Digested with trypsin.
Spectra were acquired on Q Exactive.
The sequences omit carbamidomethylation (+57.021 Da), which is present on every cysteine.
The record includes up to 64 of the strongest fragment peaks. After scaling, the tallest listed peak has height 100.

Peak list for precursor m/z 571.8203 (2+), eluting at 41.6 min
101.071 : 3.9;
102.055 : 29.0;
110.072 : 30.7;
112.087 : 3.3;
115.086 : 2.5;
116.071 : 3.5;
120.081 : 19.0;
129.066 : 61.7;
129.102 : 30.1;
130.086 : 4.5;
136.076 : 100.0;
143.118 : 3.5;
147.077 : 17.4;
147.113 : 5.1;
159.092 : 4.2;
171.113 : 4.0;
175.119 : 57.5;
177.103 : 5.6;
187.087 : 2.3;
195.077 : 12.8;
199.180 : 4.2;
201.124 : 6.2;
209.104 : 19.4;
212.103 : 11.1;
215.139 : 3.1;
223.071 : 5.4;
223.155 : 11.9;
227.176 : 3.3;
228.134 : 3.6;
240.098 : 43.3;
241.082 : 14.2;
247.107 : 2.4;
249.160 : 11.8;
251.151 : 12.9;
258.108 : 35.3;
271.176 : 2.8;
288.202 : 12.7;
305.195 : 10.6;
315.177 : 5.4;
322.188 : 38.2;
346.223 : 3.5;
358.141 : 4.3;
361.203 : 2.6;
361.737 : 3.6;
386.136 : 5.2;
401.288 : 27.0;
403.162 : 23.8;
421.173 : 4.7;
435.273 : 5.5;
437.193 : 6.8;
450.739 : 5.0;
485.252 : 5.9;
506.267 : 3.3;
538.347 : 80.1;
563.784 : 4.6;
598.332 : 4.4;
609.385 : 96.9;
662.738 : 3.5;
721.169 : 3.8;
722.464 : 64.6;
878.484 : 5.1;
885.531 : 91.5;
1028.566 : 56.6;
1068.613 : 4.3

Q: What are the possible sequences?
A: EQYLAHIIR [99%]

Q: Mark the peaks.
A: 136.076 [imm(Y)]; 609.385 [y5]; 885.531 [y7]; 538.347 [y4]; 722.464 [y6]; 175.119 [y1]; 240.098 [b2-18]; 322.188 [internal LAH]; 258.108 [b2]; 110.072 [imm(H)]; 102.055 [a1]; 401.288 [y3]; 403.162 [b3-18]; 209.104 [internal AH]; 241.082 [b2-17]; 251.151 [internal HI]; 288.202 [y2]; 223.155 [internal HI-28]; 305.195 [y5^2+]; 485.252 [internal YLAH]; 435.273 [internal LAHI]; 421.173 [b3]; 199.180 [internal II-28]; 101.071 [imm(Q)]; 361.737 [y6^2+]; 227.176 [internal II]; 112.087 [imm(R-17)]; 271.176 [y2-17]

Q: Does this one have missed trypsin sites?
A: Missed sites: 0.